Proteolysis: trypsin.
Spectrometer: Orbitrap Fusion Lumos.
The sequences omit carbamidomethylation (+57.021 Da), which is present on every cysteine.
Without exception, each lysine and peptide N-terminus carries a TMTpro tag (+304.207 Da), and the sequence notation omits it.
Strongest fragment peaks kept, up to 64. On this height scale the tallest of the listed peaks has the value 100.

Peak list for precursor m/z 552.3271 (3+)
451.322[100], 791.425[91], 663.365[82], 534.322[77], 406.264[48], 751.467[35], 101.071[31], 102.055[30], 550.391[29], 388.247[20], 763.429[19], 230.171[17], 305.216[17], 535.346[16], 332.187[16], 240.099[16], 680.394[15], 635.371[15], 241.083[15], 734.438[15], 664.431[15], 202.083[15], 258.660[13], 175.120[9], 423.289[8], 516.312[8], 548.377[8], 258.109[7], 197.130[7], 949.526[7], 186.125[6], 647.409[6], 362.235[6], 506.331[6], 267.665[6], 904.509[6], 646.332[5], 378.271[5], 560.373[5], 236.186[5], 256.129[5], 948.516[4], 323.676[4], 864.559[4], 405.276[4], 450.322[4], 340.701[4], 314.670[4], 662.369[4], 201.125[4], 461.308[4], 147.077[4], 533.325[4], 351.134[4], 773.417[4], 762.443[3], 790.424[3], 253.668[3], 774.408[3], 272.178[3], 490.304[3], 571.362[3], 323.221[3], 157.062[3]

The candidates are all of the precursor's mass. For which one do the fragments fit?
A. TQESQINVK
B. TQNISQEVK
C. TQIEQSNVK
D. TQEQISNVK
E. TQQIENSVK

Answer: D, TQEQISNVK. Matched b and y ions: 6 for A, 4 for B, 8 for C, 10 for D and 7 for E.

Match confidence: 99%
Interpreted peaks: 101.07 [immonium Q], 102.06 [immonium E], 201.13 [int. IS], 202.08 [int. SN], 240.10 [int. QE-H2O], 258.11 [int. QE], 305.22 [cleaved tag], 378.27 [a1], 406.26 [b1], 451.32 [y1], 506.33 [a2], 516.31 [b2-H2O], 534.32 [b2], 550.39 [y2], 635.37 [a3], 647.41 [y3-NH3], 663.37 [b3], 664.43 [y3], 734.44 [y4-NH3], 751.47 [y4], 763.43 [a4], 773.42 [b4-H2O], 791.43 [b4], 864.56 [y5], 904.51 [b5]